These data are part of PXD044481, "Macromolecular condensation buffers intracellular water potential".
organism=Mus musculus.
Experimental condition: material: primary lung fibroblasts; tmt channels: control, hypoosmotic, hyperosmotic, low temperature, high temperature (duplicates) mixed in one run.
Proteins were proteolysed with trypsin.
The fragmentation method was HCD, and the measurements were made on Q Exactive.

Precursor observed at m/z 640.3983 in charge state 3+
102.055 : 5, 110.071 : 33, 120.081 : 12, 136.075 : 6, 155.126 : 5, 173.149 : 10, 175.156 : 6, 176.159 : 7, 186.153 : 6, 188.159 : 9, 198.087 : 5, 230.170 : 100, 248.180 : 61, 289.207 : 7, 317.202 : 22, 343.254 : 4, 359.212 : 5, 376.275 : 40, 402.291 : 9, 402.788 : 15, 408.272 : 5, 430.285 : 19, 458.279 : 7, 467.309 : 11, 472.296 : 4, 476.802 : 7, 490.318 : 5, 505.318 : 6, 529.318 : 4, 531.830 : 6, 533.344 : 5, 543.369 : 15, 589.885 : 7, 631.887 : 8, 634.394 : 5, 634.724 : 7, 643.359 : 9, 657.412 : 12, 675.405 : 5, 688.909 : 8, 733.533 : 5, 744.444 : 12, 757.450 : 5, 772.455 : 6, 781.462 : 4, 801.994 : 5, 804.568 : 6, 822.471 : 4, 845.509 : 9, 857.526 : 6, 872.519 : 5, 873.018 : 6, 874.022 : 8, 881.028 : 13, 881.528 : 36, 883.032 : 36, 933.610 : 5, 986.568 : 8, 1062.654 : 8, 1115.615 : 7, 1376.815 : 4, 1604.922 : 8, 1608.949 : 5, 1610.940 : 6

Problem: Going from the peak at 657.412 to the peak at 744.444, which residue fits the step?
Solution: A residue mass of 87.032, that of serine (S), matches the observed gap of 87.032.

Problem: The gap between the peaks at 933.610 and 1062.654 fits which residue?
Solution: Observed 129.044, residue mass 129.043, matched to glutamate (E).

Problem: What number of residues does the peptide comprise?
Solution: The peptide has 11 residues.

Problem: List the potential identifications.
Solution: [TMT6plex]-SLLNSLEEAK[TMT6plex]K[TMT6plex] (99%)

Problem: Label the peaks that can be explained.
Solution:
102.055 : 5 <Imm-E>, 110.071 : 33 <?>, 120.081 : 12 <?>, 136.075 : 6 <?>, 155.126 : 5 <?>, 173.149 : 10 <?>, 175.156 : 6 <?>, 176.159 : 7 <?>, 186.153 : 6 <?>, 188.159 : 9 <?>, 198.087 : 5 <?>, 230.170 : 100 <cleaved tag>, 248.180 : 61 <?>, 289.207 : 7 <a1>, 317.202 : 22 <b1>, 343.254 : 4 <?>, 359.212 : 5 <?>, 376.275 : 40 <y1>, 402.291 : 9 <a2>, 402.788 : 15 <y3^2>, 408.272 : 5 <?>, 430.285 : 19 <b2>, 458.279 : 7 <?>, 467.309 : 11 <y4^2>, 472.296 : 4 <?>, 476.802 : 7 <?>, 490.318 : 5 <?>, 505.318 : 6 <?>, 529.318 : 4 <?>, 531.830 : 6 <y5^2>, 533.344 : 5 <?>, 543.369 : 15 <b3>, 589.885 : 7 <?>, 631.887 : 8 <y7^2>, 634.394 : 5 <precursor-18^3>, 634.724 : 7 <precursor-17^3>, 643.359 : 9 <?>, 657.412 : 12 <b4>, 675.405 : 5 <?>, 688.909 : 8 <y8^2>, 733.533 : 5 <y2>, 744.444 : 12 <b5>, 757.450 : 5 <?>, 772.455 : 6 <b10^2>, 781.462 : 4 <?>, 801.994 : 5 <y10^2>, 804.568 : 6 <y3>, 822.471 : 4 <?>, 845.509 : 9 <?>, 857.526 : 6 <b6>, 872.519 : 5 <?>, 873.018 : 6 <?>, 874.022 : 8 <?>, 881.028 : 13 <?>, 881.528 : 36 <?>, 883.032 : 36 <?>, 933.610 : 5 <y4>, 986.568 : 8 <b7>, 1062.654 : 8 <y5>, 1115.615 : 7 <b8>, 1376.815 : 4 <y8>, 1604.922 : 8 <?>, 1608.949 : 5 <?>, 1610.940 : 6 <?>

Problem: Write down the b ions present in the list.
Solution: b1, b2, b3, b4, b5, b6, b7, b8 and b10.

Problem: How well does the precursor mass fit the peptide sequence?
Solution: Theoretical m/z 640.3975; mass error +1.2 ppm.

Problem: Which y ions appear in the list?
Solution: y1, y2, y3, y4, y5, y7, y8 and y10.

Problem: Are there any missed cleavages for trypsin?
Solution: It contains 1, located after K10.